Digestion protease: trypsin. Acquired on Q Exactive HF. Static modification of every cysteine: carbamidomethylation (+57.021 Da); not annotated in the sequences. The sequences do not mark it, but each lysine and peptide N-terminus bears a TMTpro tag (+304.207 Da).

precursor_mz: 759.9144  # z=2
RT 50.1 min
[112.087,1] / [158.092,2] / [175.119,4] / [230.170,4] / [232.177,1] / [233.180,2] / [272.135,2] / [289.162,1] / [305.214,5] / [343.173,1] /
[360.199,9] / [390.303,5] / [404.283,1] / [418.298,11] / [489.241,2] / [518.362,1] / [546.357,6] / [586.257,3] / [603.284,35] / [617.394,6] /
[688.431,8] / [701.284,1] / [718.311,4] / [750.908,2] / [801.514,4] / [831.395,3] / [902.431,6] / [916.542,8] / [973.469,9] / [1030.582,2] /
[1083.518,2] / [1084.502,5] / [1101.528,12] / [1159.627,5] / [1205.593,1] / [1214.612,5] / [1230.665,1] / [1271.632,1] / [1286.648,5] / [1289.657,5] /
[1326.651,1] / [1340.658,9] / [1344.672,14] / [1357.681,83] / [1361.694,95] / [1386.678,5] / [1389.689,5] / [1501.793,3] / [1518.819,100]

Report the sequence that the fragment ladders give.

The precursor ion at m/z 759.9144 carries charge 2+, so its neutral mass is 1517.814 Da.

y-ion series, C-terminus onward, starting at 19.018 (water plus a proton):
y1 175.119: +156.101 = R
y ion 289.162: +114.043 = tentatively N, or G + G
y ion 360.199: +71.037 = A
y ion 489.241: +129.042 = E
y ion 603.284: +114.043 = N
y ion 718.311: +115.027 = D
y ion 831.395: +113.084 = L/I
y ion 902.431: +71.036 = A
y ion 973.469: +71.038 = A
y ion 1101.528: +128.059 = Q
Interval from the last y ion to the full peptide (MH+): 417.29 = L/I with the terminal +304.21

The b series goes from the N-terminus, and its starting value is a proton (1.007):
b1 418.298: +417.291 = L/I with the terminal +304.21
b2 546.357: +128.059 = Q
b3 617.394: +71.037 = A
b4 688.431: +71.037 = A
b5 801.514: +113.083 = L/I
b6 916.542: +115.028 = D
b7 1030.582: +114.040 = N
b8 1159.627: +129.045 = E
b9 1230.665: +71.038 = A
Last b ion to MH+ minus water: 270.15 = a gap consistent with N + R

These singly charged ions give only part of the sequence: LQAALDNEA[114.043]R. L = Leu or Ile.

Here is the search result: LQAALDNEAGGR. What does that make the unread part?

114.043: GG, 114.043 by calculation
Total: 1517.812 Da calculated, 1517.814 Da from the precursor.

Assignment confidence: 0.99
Identified fragments: {"imm. R-NH3": 112.087, "y1-NH3": 158.092, "y1": 175.119, "y3-NH3": 272.135, "y3": 289.162, "whole tag": 305.214, "y4-NH3": 343.173, "y4": 360.199, "a1": 390.303, "b1": 418.298, "y5": 489.241, "a2": 518.362, "b2": 546.357, "y6-NH3": 586.257, "y6": 603.284, "b3": 617.394, "b4": 688.431, "y7-NH3": 701.284, "y7": 718.311, "parent-H2O++": 750.908, "b5": 801.514, "y8": 831.395, "y9": 902.431, "b6": 916.542, "y10": 973.469, "b7": 1030.582, "y11-H2O": 1083.518, "y11-NH3": 1084.502, "y11": 1101.528, "b8": 1159.627, "b9": 1230.665, "parent": 1518.819}